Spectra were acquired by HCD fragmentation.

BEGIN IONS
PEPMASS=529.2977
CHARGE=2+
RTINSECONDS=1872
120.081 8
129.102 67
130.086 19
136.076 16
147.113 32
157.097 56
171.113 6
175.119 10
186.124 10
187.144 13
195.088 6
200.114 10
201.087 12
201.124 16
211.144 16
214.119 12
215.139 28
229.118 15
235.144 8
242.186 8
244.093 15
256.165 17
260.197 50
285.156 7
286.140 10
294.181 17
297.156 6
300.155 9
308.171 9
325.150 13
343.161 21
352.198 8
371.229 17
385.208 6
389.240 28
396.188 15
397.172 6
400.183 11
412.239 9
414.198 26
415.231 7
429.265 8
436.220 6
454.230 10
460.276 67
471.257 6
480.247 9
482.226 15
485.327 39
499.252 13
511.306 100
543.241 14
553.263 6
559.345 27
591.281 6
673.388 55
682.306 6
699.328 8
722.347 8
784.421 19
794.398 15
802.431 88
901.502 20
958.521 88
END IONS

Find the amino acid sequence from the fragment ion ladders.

The precursor ion at m/z 529.2977 carries charge 2+, so its neutral mass is 1056.581 Da.

y fragments, read from the C-terminus, starting with one water and one proton (19.018):
y1 147.113: +128.095 = K
y2 260.197: +113.084 = L/I
y3 389.240: +129.043 = E
y4 460.276: +71.036 = A
y5 559.345: +99.069 = V
y6 673.388: +114.043 = N
y7 802.431: +129.043 = E
y8 901.502: +99.071 = V
y9 958.521: +57.019 = G
From the last y ion to the intact peptide (MH+): 99.07 = V

The b ions, taken from the N-terminus, build up from a proton (1.007):
b(n) 157.097: +156.090 = a gap that could be R, or G + V
b(n) 256.165: +99.068 = V
b(n) 385.208: +129.043 = E
b(n) 499.252: +114.044 = N

For the matched peptide, VGVENVAELK, the calculated mass is 1056.582 Da. Telling L from I takes more than these masses.

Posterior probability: 0.99
Annotation: 129.102 [a2], 130.086 [y1-NH3], 147.113 [y1], 157.097 [b2], 171.113 [int(VA)], 186.124 [int(NV-CO)], 201.087 [int(AE)], 201.124 [int(VE-CO)], 214.119 [int(NV)], 229.118 [int(VE)], 242.186 [y2-H2O], 244.093 [int(EN)], 256.165 [b3], 260.197 [y2], 285.156 [int(NVA)], 286.140 [int(GVE)], 300.155 [int(VAE)], 325.150 [int(VEN-H2O)], 343.161 [int(VEN)], 371.229 [y3-H2O], 385.208 [b4], 389.240 [y3], 400.183 [int(GVEN)], 414.198 [int(ENVA)], 460.276 [y4], 471.257 [a5], 482.226 [b5-NH3], 499.252 [b5], 559.345 [y5], 673.388 [y6], 784.421 [y7-H2O], 802.431 [y7], 901.502 [y8], 958.521 [y9]